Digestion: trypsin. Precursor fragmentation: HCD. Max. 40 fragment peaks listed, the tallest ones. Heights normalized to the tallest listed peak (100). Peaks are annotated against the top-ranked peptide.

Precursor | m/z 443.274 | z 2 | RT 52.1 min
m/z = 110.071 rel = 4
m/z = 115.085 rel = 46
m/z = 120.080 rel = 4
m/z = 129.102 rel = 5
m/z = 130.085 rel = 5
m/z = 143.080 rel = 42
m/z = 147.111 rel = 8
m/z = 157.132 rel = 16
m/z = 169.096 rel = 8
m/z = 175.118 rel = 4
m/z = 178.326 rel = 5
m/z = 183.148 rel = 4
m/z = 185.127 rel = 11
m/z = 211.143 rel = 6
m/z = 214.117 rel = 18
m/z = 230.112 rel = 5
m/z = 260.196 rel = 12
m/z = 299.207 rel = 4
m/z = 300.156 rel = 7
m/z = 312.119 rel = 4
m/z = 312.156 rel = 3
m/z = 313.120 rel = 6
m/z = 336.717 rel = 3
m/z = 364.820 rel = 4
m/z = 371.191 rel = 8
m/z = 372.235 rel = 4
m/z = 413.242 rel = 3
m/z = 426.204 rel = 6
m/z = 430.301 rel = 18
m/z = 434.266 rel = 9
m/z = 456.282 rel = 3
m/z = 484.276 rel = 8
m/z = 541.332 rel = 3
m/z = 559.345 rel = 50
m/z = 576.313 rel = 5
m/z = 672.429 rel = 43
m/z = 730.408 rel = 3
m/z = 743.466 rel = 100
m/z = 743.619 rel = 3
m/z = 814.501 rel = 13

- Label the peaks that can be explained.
  147.11 -> y1, 260.20 -> y2, 430.30 -> y4, 559.35 -> y5, 672.43 -> y6, 336.72 -> y6²⁺, 743.47 -> y7, 372.24 -> y7²⁺, 814.50 -> y8, 143.08 -> b2, 214.12 -> b3, 129.10 -> y1-H2O, 130.09 -> y1-NH3, 541.33 -> y5-H2O, 115.09 -> a2, 434.27 -> prec-H2O²⁺, 157.13 -> internal-AI-CO, 185.13 -> internal-AI, 300.16 -> internal-IEG, 371.19 -> internal-AIEG

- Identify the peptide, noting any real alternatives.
  1) AAAIEGILK | high

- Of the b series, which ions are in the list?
  b2 and b3.

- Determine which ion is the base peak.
  The annotation at m/z 743.466 is y7, which stands for the last 7 residues (AIEGILK), charge 1+.

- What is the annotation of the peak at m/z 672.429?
  m/z 672.429 corresponds to y6, i.e. the last 6 residues (IEGILK), charge 1+.